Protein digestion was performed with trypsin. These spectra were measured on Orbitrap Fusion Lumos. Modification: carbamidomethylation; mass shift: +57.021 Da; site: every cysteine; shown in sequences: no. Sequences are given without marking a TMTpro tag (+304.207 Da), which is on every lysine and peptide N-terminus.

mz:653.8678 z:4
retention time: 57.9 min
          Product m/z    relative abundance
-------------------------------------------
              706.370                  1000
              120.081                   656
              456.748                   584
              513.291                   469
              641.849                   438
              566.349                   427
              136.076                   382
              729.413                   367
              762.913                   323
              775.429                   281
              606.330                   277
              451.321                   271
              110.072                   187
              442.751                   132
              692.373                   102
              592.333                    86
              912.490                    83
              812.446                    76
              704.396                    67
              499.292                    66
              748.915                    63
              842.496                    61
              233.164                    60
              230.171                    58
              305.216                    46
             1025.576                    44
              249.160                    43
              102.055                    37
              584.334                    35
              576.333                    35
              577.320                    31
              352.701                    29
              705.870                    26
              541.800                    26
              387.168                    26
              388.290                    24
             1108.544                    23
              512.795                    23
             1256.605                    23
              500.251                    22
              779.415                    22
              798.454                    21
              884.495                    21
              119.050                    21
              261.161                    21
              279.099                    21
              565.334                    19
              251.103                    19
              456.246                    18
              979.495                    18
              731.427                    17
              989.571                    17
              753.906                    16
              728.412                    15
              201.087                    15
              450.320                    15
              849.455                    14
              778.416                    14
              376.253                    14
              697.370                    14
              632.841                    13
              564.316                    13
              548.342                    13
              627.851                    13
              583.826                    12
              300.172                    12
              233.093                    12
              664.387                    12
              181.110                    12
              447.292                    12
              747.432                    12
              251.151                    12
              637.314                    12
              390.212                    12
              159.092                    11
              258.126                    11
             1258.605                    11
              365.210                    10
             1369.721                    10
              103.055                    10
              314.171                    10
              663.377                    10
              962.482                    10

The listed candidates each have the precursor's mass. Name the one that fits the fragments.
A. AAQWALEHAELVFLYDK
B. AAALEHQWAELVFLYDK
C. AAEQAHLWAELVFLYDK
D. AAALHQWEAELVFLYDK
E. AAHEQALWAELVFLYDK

Answer C: AAEQAHLWAELVFLYDK. b and y ions with a match: 13 for A, 15 for B, 20 for C, 14 for D and 17 for E.

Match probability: 99%
Labelled peaks:
E immonium 102.055
H immonium 110.072
F immonium 120.081
Y immonium 136.076
W immonium 159.092
int AE 201.087
int FL-CO 233.164
int YD-CO 251.103
int HL 251.151
int WA 258.126
int FL 261.161
int YD 279.099
int LW 300.172
cleaved tag 305.216
int AEL 314.171
y3++ 365.210
b1 376.253
int WAE 387.168
b2 447.292
y1 451.321
b6++ 456.748
int LWAE 500.251
b7++ 513.291
a3 548.342
y2 566.349
b3 576.333
b8++ 606.330
b9-H2O++ 632.841
b9++ 641.849
b10-H2O++ 697.370
b4 704.396
b10++ 706.370
y3 729.413
a5 747.432
b11-H2O++ 753.906
b11++ 762.913
b5 775.429
b12++ 812.446
y4 842.496
a6 884.495
b6 912.490
y5 989.571
b7 1025.576